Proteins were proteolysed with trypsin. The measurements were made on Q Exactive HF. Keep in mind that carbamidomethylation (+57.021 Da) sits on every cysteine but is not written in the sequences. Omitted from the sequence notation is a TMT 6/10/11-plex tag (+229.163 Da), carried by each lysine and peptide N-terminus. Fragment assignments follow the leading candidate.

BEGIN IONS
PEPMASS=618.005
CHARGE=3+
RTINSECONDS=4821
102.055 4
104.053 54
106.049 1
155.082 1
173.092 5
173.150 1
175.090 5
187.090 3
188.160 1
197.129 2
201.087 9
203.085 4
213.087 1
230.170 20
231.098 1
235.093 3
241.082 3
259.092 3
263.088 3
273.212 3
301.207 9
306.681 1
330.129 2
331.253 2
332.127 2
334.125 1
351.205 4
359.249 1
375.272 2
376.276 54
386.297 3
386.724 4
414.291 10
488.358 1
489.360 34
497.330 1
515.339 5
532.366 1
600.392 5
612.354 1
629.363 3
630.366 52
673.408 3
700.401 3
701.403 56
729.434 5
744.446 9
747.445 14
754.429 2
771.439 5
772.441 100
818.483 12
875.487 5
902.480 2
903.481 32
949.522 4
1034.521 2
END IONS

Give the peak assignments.
376.276 → y1 +K
489.360 → y2 +L
747.445 → y4 +EE
818.483 → y5 +A
949.522 → y6 +M
301.207 → b1 +A
414.291 → b2 +I
515.339 → b3 +T
630.366 → b4 +D
701.403 → b5 +A
772.441 → b6 +A
903.481 → b7 +M
1034.521 → b8 +M
359.249 → y1-NH3
600.392 → y3-H2O
729.434 → y4-H2O
497.330 → b3-H2O
612.354 → b4-H2O
754.429 → b6-H2O
273.212 → a1
386.297 → a2
673.408 → a5
744.446 → a6
875.487 → a7
173.092 → int. AE-CO
175.090 → int. AM-CO
201.087 → int. AE
203.085 → int. AM
231.098 → int. EE-CO
235.093 → int. MM-CO
241.082 → int. EE-H2O
259.092 → int. EE
263.088 → int. MM
330.129 → int. AEE
332.127 → int. MAE
334.125 → int. AMM
102.055 → Imm-E
104.053 → Imm-M
230.170 → cleaved tag

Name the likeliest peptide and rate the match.
AITDAAMMAEELK (confidence 99%)